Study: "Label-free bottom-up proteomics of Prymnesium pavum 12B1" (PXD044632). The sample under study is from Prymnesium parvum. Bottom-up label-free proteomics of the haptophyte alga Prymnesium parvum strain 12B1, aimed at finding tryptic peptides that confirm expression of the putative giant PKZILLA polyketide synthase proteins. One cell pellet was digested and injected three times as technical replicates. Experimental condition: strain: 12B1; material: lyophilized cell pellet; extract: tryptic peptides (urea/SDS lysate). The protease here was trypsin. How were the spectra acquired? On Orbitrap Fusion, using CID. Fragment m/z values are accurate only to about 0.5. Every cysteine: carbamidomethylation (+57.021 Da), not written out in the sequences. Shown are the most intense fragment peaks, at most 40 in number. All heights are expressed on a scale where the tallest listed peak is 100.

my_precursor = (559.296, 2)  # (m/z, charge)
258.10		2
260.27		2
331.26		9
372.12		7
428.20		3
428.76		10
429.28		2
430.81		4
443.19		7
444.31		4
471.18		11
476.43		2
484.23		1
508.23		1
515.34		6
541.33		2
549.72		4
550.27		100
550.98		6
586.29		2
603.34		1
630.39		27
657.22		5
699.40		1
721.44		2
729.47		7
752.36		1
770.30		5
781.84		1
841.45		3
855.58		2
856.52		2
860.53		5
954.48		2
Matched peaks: [(260.27, "y2"), (331.26, "y3"), (444.31, "y4"), (515.34, "y5"), (630.39, "y6"), (729.47, "y7"), (860.53, "y8"), (430.81, "y8^2"), (258.10, "b2"), (603.34, "b5"), (372.12, "b3-NH3"), (471.18, "b4-NH3"), (586.29, "b5-NH3"), (657.22, "b6-NH3"), (770.30, "b7-NH3"), (841.45, "b8-NH3"), (954.48, "b9-NH3"), (550.27, "prec-H2O^2")]
Rank 1: QEMVDAIALK
ID confidence: very high, 99%
Lower-ranked matches: n/a
Calculated monoisotopic mass: 1116.5849 Da
Matched intensity: 81%
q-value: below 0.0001
Protein: HU family DNA-binding protein (AB1Y20_022423, A0AB34JIY6)
Stretches of unproven order: Q1-E2, L9-K10